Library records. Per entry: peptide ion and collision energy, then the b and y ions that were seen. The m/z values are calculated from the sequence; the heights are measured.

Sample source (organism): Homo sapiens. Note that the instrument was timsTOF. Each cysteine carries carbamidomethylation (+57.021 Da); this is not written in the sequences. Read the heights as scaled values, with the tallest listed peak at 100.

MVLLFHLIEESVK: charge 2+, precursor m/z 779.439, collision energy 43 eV
231.116 = 19 b2 | 246.181 = 100 y2 | 333.213 = 77 y3
344.200 = 26 b3 | 457.284 = 52 b4 | 462.256 = 46 y4
591.298 = 50 y5 | 604.353 = 34 b5 | 704.383 = 62 y6
741.412 = 67 b6 | 817.467 = 63 y7 | 854.496 = 39 b7
954.525 = 49 y8 | 1096.622 = 23 b9 | 1101.594 = 51 y9
1214.678 = 32 y10 | 1225.665 = 18 b10

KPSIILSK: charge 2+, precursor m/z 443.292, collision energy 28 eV
234.145 = 21 y2 | 347.229 = 9 y3 | 426.271 = 21 b4
460.313 = 50 y4 | 539.355 = 20 b5 | 573.397 = 9 y5
652.439 = 4 b6 | 660.429 = 100 y6 | 739.471 = 36 b7
757.482 = 62 y7

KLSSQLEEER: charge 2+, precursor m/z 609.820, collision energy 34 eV
304.162 = 87 y2 | 329.218 = 58 b3 | 433.204 = 40 y3
544.309 = 35 b5 | 562.247 = 53 y4 | 657.393 = 60 b6
675.331 = 78 y5 | 803.389 = 75 y6 | 890.421 = 100 y7
915.478 = 50 b8 | 977.453 = 85 y8 | 1090.537 = 31 y9

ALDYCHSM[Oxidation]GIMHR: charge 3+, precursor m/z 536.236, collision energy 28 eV
300.155 = 61 b3 | 443.218 = 52 y3 | 492.729 = 100 y8²⁺
572.744 = 43 y9²⁺ | 613.324 = 34 y5 | 654.276 = 56 y10²⁺
711.789 = 61 y11²⁺ | 716.794 = 67 b12²⁺ | 768.331 = 66 y12²⁺
847.391 = 41 y7

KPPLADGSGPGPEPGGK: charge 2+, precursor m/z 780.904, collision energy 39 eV
323.208 = 88 b3 | 358.208 = 85 y4 | 584.304 = 54 y6
641.325 = 84 y7 | 738.378 = 74 y8 | 795.400 = 59 y9
823.431 = 43 b9 | 882.432 = 100 y10 | 939.453 = 56 y11
1203.600 = 69 b13 | 1335.654 = 60 y15